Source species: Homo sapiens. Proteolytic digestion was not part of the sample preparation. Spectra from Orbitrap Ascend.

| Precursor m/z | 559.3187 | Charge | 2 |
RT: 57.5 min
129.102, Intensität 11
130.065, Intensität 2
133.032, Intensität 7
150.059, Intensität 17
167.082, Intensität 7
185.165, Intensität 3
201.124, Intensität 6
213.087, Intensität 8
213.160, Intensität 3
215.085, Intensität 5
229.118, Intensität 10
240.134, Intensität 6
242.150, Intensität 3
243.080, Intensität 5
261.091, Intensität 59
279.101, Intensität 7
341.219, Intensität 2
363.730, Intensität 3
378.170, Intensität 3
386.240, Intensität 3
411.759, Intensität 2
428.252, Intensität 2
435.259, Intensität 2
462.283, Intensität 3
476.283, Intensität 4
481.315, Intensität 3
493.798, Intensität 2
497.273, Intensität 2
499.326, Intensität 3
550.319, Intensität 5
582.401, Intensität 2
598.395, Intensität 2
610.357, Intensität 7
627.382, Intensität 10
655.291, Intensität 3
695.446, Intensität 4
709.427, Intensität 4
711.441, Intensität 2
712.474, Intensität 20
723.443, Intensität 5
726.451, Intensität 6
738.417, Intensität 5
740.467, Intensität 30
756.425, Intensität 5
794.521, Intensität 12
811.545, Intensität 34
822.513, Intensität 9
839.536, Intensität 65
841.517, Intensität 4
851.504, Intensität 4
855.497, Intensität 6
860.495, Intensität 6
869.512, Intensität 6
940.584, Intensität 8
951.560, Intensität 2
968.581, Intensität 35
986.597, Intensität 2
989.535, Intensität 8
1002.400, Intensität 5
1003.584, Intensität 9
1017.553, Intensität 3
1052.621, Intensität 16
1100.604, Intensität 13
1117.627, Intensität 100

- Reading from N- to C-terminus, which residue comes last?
  Residue: methionine (M).

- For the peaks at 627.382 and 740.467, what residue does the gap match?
  Subtraction gives 113.085, which matches the residue mass of leucine or isoleucine (L/I) (113.084).

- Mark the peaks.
  y1 at 150.059 | y2 at 279.101 | y3 at 378.170 | y7 at 860.495 | y8 at 989.535 | b3 at 386.240 | b4 at 499.326 | b5 at 627.382 | b6 at 740.467 | b7 at 839.536 | b8 at 968.581 | y2-H2O at 261.091 | b2-H2O at 240.134 | b4-H2O at 481.315 | b5-NH3 at 610.357 | b6-NH3 at 723.443 | b7-NH3 at 822.513 | b7-NH3++ at 411.759 | b8-NH3 at 951.560 | b8-NH3++ at 476.283 | a6 at 712.474 | a7 at 811.545 | a8 at 940.584 | precursor-H2O++ at 550.319 | precursor at 1117.627 | internal IV-CO at 185.165 | internal VE-CO at 201.124 | internal IV at 213.160 | internal VE at 229.118 | internal LQ at 242.150 | internal QIV at 341.219

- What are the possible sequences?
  {"KEKLQIVEM": "99%"}

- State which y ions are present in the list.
  y1, y2, y3, y7 and y8.